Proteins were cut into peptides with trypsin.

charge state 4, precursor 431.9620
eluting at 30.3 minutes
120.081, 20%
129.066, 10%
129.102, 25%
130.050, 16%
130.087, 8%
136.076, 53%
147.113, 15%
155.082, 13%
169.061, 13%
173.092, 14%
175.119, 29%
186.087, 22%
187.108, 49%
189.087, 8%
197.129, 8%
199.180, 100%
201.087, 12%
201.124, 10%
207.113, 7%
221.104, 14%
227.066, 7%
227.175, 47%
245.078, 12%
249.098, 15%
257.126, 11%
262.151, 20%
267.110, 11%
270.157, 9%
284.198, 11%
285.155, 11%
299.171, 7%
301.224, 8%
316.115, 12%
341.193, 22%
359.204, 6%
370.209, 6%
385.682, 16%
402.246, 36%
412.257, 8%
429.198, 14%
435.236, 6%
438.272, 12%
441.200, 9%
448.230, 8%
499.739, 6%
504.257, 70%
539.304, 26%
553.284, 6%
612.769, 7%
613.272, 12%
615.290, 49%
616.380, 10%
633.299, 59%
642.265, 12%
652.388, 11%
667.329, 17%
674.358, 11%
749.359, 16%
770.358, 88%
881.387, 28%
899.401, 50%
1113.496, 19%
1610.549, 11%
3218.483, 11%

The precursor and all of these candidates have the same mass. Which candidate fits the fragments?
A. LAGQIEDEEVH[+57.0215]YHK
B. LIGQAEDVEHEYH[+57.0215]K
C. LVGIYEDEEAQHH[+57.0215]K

B. Count the b and y ions that match: 4 for A, 12 for B and 2 for C.

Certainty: 90%
Peak labels: 129.10 y1-H2O, 130.09 y1-NH3, 136.08 immonium Y, 147.11 y1, 173.09 int AE-CO, 186.09 int GQ, 199.18 a2, 201.09 int AE, 227.07 int ED-H2O, 227.18 b2, 245.08 int ED, 249.10 int EH-H2O, 257.13 int GQA, 267.11 int EH, 284.20 b3, 299.17 int IGQ, 316.12 int AED, 341.19 y2, 370.21 int IGQA, 385.68 y5++, 412.26 b4, 441.20 y6-H2O++, 499.74 y7++, 504.26 y3, 612.77 y9-H2O++, 615.29 y4-H2O, 633.30 y4, 770.36 y5, 881.39 y6-H2O, 899.40 y6, 1113.50 y8